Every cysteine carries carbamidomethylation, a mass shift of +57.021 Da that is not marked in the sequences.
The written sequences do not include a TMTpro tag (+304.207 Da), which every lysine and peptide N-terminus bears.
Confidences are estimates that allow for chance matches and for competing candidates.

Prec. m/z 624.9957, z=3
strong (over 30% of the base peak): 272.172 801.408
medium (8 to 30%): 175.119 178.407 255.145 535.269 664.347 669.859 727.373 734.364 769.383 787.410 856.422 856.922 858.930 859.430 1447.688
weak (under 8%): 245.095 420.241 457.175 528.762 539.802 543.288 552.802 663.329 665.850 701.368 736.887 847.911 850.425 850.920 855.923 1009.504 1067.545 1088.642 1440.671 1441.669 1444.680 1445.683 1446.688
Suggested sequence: DDQALTRPEAAEPR 99%
Mods: only the fixed ones | Formula: C72[13C]7H130N22[15N]2O28 | Intensity explained: 55% | Bond coverage: 10 of 13 | Protein: Fibroblast growth factor receptor-like 1 (FGFRL1, Q8N441) | Position in protein: 187-200 | Protein's organism: Homo sapiens | Precursor neutral mass: 1871.965 Da | Order not fixed by the main ion series: L5-R7, P8-E9
Assigned peaks:
175.119,y1 +R
272.172,y2 +P
543.288,y5 +AAE
769.383,y7 +PE
669.859,y12++
727.373,y13++ +D
420.241,b1 +D
535.269,b2 +D
663.329,b3 +Q
734.364,b4 +A
552.802,b7++ +LTR
665.850,b9++ +PE
701.368,b10++ +A
736.887,b11++ +A
801.408,b12++ +E
255.145,y2-NH3
1009.504,y9-NH3

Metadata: Source organism: Homo sapiens. Digestion protease: trypsin. Peptides were fragmented with HCD and the spectra were recorded on Orbitrap Fusion Lumos.